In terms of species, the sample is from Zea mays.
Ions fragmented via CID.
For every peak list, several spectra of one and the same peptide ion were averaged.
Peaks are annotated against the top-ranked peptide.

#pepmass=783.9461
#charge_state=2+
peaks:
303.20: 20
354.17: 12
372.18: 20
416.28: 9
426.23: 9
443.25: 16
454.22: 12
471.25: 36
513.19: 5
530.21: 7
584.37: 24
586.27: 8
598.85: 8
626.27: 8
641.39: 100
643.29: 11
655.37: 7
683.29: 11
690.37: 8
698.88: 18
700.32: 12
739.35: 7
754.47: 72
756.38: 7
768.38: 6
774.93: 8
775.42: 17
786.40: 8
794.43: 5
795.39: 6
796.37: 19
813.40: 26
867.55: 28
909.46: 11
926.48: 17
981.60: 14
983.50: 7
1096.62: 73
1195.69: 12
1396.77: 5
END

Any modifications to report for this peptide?
Modified: yes (deamidation on N6).

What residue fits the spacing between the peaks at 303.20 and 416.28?
The gap is 113.08, which matches leucine or isoleucine (L/I), residue mass 113.08.

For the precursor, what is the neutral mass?
Result 1565.878 Da; calc: (m/z − 1.00728) × 2.

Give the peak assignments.
303.20 → y3
354.17 → b4-H2O
372.18 → b4
416.28 → y4
443.25 → a5
454.22 → b5-NH3
471.25 → b5
584.37 → y6
586.27 → b6
641.39 → y7
655.37 → y13²⁺
683.29 → b7-NH3
690.37 → y14-NH3²⁺
698.88 → y14²⁺
700.32 → b7
754.47 → y8
774.93 → parent-H2O²⁺
775.42 → parent-NH3²⁺
795.39 → b8-H2O
796.37 → b8-NH3
813.40 → b8
867.55 → y9
909.46 → b9-NH3
926.48 → b9
981.60 → y10
983.50 → b10
1096.62 → y11
1195.69 → y12
1396.77 → y14

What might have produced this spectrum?
AVSNVN[Deamidated]NIIGPAIVGK - firm

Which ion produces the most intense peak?
The ion y7 accounts for m/z 641.39: the last 7 residues (GPAIVGK), charge 1+.

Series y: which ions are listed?
y3, y4, y6, y7, y8, y9, y10, y11, y12, y13 and y14.

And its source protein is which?
Enolase 1 (ENO1, P26301), residues 67 to 82.